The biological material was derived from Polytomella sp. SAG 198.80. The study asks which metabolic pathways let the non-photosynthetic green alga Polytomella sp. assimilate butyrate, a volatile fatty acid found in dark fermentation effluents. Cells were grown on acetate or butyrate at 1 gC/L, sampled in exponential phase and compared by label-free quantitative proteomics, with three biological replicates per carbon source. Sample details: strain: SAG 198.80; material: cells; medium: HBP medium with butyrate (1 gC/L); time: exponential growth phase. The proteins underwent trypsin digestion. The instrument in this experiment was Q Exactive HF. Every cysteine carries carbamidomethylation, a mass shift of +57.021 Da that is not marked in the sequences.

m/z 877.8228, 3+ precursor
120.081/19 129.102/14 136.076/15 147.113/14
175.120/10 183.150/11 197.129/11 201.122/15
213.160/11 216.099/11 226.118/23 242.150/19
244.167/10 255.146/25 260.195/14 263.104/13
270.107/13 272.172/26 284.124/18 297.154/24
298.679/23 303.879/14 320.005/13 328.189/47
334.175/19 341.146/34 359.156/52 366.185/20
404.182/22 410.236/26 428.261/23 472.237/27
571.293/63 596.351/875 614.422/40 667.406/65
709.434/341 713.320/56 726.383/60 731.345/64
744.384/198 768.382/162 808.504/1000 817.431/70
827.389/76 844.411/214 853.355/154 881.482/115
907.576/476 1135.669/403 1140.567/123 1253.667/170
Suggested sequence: GYLGPDQLPQALSGVDLVVIPAGVPR (confidence 99%)
Mods: none
Matched intensity: 79%
Cleavages seen: 13 of 25
From protein: Malate dehydrogenase (PPAR00522_LOCUS4260, A0A6U0UL10)
Protein positions: 73-98
Residues whose order the peaks leave open: G1-L3, G4-Q7, P9-A11, S13-V15, D16-L17, P21-A22, G23-V24
Assignments: 136.076 = imm(Y) | 175.120 = y1 | 197.129 = int VP | 201.122 = int LS | 213.160 = int LV | 226.118 = int PQ | 242.150 = int QL | 255.146 = y2-NH3 | 270.107 = int GPD | 272.172 = y2 | 297.154 = int PQA | 298.679 = y6^2 | 328.189 = int VDL | 334.175 = b3 | 341.146 = int PDQ | 359.156 = int SGVD | 410.236 = int LPQA | 428.261 = y4 | 596.351 = y6 | 709.434 = y7 | 713.320 = b7-H2O | 731.345 = b7 | 808.504 = y8 | 827.389 = b8-NH3 | 844.411 = b8 | 907.576 = y9 | 1135.669 = y11 | 1140.567 = b11 | 1253.667 = b12